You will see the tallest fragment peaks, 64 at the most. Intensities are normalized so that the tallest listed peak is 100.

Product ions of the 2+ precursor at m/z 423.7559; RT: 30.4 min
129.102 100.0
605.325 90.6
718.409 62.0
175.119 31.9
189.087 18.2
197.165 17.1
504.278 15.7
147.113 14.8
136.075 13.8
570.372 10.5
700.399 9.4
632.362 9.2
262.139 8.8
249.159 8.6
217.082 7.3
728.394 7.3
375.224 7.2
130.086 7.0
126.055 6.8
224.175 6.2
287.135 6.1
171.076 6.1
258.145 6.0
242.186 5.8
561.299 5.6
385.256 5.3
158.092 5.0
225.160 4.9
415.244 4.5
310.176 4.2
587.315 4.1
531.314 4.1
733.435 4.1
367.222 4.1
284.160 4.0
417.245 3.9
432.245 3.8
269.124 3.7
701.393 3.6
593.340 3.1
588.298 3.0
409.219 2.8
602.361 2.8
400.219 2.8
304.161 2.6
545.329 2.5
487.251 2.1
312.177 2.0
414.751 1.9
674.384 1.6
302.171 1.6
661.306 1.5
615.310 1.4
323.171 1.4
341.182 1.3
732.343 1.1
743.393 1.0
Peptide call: KLTSLER [99%]
Elemental formula: C36H67N11O12; Theoretical neutral mass: 845.4971 Da; Mass error: +0.2 ppm; Precursor neutral mass: 845.497 Da; Order not fixed by the main ion series: none
Annotated peaks: 158.092 -> y1-NH3, 171.076 -> int. TS-H2O, 175.119 -> y1, 189.087 -> int. TS, 224.175 -> b2-H2O, 225.160 -> b2-NH3, 242.186 -> b2, 284.160 -> int. LTS-H2O, 287.135 -> y2-NH3, 302.171 -> int. LTS, 304.161 -> y2, 400.219 -> y3-NH3, 414.751 -> precursor-H2O 2+, 415.244 -> precursor-NH3 2+, 417.245 -> y3, 487.251 -> y4-NH3, 504.278 -> y4, 587.315 -> y5-H2O, 588.298 -> y5-NH3, 605.325 -> y5, 700.399 -> y6-H2O, 718.409 -> y6

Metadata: Organisms in this study: Homo sapiens and Mus musculus. The proteins were cleaved with trypsin. Measured on Orbitrap Exploris 480.